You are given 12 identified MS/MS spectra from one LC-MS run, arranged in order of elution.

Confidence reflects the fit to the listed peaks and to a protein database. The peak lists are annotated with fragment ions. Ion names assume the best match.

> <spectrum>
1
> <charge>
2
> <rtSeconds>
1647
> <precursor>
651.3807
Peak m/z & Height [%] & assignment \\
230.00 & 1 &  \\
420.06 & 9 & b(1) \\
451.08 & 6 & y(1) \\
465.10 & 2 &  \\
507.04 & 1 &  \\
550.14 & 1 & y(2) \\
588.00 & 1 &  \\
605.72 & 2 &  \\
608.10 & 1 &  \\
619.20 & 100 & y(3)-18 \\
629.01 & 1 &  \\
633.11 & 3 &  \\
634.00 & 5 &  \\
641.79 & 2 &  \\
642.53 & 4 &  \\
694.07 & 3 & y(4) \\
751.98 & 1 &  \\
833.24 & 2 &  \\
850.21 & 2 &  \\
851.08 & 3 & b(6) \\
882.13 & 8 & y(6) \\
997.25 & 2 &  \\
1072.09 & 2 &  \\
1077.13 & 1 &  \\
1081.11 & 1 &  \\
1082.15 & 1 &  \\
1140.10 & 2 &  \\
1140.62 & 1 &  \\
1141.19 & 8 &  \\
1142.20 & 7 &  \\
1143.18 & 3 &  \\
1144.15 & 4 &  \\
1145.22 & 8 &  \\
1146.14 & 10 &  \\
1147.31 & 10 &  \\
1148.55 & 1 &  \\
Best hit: [TMTpro]-DSTGSVK[TMTpro] - 95%

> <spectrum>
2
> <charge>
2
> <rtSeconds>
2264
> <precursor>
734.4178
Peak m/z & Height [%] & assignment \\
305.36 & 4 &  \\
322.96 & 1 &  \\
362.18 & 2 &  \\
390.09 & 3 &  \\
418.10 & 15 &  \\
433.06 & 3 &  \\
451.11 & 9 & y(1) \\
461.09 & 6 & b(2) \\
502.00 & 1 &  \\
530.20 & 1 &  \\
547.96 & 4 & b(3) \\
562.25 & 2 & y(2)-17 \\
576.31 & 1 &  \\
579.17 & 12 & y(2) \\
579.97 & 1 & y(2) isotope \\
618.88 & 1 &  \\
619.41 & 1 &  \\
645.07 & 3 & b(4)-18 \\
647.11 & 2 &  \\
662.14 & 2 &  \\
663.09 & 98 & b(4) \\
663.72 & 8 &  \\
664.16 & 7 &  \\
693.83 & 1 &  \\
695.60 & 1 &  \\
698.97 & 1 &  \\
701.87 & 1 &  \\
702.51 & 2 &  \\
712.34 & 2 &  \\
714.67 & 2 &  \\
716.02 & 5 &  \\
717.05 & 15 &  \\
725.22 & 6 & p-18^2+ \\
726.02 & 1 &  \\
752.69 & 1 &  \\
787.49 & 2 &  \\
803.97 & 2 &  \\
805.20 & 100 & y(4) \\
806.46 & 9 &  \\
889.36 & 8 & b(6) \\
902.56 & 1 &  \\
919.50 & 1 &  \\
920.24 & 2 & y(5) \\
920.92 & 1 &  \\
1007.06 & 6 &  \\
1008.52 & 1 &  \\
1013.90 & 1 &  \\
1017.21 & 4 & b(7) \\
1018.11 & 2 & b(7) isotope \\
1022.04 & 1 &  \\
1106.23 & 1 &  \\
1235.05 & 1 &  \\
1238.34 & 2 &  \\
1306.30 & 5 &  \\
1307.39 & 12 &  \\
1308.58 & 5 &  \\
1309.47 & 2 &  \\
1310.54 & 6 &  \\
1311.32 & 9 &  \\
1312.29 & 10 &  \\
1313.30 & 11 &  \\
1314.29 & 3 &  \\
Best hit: [TMTpro]-GVSDPEQK[TMTpro] - 99%

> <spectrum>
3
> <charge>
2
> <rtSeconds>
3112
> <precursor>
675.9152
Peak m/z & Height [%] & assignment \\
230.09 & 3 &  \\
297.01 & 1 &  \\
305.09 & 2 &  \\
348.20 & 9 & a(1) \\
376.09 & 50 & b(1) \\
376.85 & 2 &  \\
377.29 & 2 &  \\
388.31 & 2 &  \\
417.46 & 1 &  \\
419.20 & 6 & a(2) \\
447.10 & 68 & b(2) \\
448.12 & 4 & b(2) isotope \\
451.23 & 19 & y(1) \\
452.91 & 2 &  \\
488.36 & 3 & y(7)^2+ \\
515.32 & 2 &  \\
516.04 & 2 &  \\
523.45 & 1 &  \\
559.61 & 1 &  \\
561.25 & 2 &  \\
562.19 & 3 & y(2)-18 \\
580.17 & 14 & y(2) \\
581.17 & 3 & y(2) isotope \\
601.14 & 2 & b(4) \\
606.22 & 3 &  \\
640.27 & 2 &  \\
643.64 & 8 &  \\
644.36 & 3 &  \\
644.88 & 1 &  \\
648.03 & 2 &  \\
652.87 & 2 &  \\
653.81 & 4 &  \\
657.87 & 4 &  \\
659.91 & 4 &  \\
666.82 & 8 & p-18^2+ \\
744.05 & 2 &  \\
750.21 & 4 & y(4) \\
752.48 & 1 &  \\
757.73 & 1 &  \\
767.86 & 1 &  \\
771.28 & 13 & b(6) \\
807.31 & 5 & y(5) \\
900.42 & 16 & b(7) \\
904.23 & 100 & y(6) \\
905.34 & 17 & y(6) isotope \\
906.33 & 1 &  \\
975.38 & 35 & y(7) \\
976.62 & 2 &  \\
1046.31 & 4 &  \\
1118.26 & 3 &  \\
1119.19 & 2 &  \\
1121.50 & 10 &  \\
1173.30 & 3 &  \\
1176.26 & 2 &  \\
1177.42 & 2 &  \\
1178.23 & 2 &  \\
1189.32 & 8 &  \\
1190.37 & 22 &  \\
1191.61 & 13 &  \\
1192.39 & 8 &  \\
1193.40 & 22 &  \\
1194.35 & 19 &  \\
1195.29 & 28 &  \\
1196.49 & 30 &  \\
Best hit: [TMTpro]-AAPGAVEK[TMTpro] - 99%

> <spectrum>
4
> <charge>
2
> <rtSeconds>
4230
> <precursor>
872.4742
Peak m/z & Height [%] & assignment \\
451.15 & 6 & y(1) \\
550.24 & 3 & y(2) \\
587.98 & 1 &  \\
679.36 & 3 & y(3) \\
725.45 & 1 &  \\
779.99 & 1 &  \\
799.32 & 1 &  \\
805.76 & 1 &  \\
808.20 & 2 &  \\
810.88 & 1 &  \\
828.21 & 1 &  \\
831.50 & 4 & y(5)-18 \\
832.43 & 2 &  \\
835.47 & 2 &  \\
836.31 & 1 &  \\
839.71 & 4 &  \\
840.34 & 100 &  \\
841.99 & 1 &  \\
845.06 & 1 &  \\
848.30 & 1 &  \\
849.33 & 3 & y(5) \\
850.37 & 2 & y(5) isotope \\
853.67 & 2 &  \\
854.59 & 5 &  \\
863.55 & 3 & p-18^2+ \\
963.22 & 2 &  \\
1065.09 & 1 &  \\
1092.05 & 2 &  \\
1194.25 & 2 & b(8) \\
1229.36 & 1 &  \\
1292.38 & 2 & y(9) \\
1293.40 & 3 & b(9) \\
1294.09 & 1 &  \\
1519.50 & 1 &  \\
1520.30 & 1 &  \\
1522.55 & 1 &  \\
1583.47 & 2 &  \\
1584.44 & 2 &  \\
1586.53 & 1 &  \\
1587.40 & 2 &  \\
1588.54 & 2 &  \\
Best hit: [TMTpro]-M[Oxidation]AEENGIEVK[TMTpro] - 90%

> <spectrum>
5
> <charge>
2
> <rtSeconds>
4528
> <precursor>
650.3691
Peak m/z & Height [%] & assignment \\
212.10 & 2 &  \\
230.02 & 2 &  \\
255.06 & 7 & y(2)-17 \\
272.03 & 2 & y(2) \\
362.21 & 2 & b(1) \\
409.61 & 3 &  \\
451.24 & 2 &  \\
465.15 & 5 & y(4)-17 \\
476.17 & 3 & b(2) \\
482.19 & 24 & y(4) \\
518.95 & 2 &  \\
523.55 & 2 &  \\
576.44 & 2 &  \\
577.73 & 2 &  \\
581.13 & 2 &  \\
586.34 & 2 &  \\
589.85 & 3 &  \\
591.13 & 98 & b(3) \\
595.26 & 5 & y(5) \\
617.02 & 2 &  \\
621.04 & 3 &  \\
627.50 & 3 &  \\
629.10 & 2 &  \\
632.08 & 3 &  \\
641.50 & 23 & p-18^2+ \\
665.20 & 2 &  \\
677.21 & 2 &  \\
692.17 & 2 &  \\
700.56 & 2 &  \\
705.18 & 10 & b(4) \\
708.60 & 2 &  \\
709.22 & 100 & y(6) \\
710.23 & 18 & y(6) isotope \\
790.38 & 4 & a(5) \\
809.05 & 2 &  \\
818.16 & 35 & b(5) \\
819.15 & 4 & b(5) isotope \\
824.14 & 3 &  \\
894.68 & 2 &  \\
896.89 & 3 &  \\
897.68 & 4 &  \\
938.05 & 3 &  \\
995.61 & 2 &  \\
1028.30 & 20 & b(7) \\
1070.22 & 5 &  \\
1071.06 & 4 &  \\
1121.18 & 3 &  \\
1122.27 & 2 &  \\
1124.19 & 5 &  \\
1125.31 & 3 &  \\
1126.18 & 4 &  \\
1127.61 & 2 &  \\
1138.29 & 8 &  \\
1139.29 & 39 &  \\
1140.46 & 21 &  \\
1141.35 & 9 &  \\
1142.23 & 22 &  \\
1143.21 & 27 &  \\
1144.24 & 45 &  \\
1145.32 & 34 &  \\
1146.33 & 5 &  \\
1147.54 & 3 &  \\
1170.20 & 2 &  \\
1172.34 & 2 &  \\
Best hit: [TMTpro]-GNDNIPLPR - 99%

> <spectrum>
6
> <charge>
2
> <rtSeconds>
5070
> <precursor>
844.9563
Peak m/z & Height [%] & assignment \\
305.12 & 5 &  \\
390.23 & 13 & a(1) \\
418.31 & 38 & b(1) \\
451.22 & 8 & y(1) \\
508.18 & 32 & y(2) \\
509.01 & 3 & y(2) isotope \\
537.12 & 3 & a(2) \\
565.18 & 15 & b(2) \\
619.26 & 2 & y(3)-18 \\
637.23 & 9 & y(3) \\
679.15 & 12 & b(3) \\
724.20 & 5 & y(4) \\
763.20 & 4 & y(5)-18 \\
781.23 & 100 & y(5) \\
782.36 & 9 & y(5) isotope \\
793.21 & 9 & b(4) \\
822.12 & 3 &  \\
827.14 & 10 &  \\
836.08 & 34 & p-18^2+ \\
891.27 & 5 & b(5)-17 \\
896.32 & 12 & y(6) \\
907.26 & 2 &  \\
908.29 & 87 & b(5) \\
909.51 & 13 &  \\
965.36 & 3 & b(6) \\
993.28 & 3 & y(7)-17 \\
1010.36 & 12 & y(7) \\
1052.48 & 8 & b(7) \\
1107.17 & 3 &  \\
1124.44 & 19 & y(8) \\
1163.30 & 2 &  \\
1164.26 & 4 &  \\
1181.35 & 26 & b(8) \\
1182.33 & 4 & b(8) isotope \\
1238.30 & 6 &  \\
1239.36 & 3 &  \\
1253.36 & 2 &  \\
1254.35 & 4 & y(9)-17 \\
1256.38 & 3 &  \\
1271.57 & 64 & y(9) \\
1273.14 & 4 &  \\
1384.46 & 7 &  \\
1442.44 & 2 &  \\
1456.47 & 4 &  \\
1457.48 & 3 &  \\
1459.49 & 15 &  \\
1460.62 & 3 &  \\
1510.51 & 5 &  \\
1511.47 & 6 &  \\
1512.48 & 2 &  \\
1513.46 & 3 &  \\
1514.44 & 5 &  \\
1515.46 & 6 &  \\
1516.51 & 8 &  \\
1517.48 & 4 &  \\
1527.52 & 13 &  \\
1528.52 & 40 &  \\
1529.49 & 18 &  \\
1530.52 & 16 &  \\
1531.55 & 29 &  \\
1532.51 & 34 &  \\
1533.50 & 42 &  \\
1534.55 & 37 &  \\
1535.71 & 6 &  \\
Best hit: [TMTpro]-IFNNDGSEGK[TMTpro] - 99%

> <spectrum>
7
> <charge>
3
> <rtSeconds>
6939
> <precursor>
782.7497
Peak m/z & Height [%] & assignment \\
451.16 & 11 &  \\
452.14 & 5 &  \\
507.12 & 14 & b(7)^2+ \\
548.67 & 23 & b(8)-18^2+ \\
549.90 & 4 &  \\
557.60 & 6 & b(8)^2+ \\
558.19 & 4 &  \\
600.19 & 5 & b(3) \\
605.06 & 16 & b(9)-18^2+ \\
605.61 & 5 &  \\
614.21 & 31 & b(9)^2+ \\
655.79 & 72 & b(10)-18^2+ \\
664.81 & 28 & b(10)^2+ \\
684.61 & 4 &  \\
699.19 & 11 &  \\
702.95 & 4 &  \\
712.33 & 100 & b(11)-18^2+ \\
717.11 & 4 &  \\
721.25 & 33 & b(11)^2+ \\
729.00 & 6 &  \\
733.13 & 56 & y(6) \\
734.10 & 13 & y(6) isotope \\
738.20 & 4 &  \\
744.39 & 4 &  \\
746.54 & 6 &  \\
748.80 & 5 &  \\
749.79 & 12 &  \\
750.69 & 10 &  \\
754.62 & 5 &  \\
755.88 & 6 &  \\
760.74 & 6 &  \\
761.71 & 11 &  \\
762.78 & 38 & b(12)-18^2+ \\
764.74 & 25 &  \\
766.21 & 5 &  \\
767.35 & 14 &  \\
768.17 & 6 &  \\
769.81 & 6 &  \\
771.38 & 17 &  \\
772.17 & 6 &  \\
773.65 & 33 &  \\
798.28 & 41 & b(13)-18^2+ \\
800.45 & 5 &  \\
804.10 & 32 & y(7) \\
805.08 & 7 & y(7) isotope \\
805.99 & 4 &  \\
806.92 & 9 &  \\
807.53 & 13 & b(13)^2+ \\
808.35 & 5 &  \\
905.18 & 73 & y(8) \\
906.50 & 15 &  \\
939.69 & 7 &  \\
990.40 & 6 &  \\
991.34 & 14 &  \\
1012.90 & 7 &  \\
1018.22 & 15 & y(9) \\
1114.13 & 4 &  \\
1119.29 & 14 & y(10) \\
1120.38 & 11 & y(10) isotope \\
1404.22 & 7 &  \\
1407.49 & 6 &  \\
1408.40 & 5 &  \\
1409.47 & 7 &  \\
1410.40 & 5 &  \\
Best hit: [TMTpro]-AHSLQGDTLTITAPNEFAR - 90%

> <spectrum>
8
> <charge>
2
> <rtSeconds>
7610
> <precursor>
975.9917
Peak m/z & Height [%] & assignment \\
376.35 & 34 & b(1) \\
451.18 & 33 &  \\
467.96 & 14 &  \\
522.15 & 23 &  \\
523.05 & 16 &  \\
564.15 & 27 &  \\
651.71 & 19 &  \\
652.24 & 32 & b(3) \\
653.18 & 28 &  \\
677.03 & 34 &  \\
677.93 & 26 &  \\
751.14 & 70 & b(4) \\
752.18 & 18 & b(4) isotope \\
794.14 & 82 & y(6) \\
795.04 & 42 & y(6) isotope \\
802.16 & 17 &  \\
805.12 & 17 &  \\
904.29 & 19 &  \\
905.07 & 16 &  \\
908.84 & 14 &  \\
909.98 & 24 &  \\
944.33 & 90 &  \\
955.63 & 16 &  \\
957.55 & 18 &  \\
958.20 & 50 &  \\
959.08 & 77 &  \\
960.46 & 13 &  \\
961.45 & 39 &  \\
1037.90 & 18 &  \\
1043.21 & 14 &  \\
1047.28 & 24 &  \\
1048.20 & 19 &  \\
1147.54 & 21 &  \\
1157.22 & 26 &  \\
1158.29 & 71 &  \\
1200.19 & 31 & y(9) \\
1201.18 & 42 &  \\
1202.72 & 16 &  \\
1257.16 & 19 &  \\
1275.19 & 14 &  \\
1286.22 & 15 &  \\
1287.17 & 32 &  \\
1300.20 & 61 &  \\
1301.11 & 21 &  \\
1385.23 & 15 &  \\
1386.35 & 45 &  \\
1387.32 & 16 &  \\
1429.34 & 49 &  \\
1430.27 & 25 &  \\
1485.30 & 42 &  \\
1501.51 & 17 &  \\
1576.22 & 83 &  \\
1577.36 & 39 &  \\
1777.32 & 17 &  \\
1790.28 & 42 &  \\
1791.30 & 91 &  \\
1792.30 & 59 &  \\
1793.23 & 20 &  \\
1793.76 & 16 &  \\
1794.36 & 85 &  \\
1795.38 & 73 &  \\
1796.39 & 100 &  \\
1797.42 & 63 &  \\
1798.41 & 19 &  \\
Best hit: [TMTpro]-AFEVYQDEVVYER - 90%

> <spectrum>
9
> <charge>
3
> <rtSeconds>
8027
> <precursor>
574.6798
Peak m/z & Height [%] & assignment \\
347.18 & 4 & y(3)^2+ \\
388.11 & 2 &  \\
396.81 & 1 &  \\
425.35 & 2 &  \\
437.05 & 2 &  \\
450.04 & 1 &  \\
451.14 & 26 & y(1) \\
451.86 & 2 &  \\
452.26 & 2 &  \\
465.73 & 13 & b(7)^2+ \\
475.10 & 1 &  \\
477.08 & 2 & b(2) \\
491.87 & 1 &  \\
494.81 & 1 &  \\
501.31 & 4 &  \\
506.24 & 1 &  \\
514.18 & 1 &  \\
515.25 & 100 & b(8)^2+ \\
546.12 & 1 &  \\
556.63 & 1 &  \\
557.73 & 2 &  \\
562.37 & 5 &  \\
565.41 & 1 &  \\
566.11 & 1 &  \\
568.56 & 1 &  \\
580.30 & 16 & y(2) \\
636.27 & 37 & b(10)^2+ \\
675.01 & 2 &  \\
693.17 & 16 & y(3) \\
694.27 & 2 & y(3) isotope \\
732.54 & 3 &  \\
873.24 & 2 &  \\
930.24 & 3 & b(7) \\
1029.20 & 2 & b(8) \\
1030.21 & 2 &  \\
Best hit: [TMTpro]-TAPGLEGVLEK[TMTpro] - 99%

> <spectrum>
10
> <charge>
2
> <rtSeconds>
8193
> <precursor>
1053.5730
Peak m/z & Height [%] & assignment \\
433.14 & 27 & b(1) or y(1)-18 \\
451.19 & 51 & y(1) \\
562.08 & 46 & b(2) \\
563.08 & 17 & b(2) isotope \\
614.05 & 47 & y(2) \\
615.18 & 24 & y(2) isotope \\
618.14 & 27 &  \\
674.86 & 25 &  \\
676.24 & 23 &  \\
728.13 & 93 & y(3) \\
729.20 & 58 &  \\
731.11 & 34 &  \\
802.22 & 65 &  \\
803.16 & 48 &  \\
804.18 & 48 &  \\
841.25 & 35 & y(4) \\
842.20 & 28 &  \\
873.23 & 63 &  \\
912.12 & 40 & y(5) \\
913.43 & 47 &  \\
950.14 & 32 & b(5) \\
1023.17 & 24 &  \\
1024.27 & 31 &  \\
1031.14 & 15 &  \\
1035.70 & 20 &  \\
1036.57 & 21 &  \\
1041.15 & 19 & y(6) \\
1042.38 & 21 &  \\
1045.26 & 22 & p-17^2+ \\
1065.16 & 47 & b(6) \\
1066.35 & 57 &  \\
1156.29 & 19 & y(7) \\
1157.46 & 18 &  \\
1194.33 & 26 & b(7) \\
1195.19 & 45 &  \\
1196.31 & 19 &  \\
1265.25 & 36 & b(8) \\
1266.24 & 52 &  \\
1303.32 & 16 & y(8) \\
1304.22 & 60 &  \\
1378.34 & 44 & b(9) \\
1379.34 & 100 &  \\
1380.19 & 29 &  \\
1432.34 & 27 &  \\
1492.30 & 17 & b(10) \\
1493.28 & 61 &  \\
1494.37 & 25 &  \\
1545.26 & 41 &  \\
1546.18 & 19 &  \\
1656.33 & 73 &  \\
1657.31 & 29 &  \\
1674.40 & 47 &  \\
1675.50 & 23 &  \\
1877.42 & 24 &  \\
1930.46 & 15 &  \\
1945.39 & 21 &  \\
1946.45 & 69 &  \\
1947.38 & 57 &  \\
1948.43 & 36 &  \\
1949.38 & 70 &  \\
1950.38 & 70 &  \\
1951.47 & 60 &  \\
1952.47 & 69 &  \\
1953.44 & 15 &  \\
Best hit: [TMTpro]-QELQFDEAINYK[TMTpro] - 99%

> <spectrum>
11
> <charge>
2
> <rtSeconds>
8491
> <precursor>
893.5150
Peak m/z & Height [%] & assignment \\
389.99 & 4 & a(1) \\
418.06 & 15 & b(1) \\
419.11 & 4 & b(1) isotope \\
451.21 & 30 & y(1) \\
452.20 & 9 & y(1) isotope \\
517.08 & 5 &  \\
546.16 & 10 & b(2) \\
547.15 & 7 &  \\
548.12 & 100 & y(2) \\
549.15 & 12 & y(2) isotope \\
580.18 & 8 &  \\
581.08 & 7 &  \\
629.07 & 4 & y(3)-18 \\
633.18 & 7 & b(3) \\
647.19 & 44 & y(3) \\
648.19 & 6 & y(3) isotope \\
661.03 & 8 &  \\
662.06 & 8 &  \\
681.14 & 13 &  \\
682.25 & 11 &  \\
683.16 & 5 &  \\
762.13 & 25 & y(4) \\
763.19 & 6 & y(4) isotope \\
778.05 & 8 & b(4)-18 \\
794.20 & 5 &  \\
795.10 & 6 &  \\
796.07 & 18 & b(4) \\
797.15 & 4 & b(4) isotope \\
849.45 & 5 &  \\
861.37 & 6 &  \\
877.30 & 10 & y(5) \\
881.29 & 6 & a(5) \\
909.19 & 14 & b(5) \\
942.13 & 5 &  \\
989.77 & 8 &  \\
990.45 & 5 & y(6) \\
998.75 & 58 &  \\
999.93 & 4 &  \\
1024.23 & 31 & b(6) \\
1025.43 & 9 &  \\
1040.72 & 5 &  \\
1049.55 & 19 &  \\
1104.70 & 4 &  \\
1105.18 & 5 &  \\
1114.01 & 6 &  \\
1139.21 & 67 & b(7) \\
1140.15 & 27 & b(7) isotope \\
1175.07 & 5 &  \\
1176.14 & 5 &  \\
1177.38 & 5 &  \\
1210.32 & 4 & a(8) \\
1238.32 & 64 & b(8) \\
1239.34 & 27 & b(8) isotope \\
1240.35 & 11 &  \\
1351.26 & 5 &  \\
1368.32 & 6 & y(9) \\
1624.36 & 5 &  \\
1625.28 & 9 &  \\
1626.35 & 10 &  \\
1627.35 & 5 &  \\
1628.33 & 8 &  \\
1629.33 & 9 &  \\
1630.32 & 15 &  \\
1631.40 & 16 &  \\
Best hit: [TMTpro]-LQSYIDDVPK[TMTpro] - 99%

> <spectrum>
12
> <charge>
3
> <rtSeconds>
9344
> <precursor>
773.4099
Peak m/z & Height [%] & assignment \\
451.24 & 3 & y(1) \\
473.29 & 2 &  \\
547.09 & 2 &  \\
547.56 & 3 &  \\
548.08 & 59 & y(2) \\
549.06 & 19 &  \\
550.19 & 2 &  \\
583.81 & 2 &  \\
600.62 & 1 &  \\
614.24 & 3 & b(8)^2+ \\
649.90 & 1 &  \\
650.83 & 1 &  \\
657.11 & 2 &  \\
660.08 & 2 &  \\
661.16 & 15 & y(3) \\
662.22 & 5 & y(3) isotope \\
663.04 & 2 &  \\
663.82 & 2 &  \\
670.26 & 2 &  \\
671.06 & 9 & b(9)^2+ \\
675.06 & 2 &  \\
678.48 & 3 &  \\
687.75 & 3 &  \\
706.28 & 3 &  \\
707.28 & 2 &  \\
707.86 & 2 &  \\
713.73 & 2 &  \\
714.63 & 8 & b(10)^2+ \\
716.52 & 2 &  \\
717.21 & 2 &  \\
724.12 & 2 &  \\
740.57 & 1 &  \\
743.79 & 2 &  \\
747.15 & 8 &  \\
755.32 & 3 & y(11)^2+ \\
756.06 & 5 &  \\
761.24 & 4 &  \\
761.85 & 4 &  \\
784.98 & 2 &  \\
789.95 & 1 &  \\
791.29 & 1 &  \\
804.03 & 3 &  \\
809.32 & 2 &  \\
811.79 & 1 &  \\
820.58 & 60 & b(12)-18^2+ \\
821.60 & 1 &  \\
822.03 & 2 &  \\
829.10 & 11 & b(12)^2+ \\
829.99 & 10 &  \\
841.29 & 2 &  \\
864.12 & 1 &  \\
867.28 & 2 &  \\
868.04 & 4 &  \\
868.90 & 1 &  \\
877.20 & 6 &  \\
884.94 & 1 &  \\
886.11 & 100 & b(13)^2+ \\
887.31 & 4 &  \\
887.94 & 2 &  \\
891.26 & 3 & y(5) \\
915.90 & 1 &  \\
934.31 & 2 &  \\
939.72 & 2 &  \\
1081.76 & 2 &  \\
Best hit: [TMTpro]-NM[Oxidation]NEAEAFLSTELPK[TMTpro] - 90%

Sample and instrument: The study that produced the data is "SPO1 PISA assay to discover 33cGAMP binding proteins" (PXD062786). The specimen is from Bacillus phage SPO1. Infected lysate plus ligand (200 µM) heated 48–58 °C; soluble fraction reduced, alkylated, precipitated, trypsin/LysC digested, TMTpro 16-plex labelled, pooled, high-pH fractionated (6); Orbitrap Eclipse with FAIMS, 180-min nanoLC, SPS-MS3 quantification. Proteolysis was carried out with trypsin. Fragmentation was carried out by CID, with Orbitrap Eclipse as the instrument. Fragment masses are of low resolution, good to about 0.5 m/z.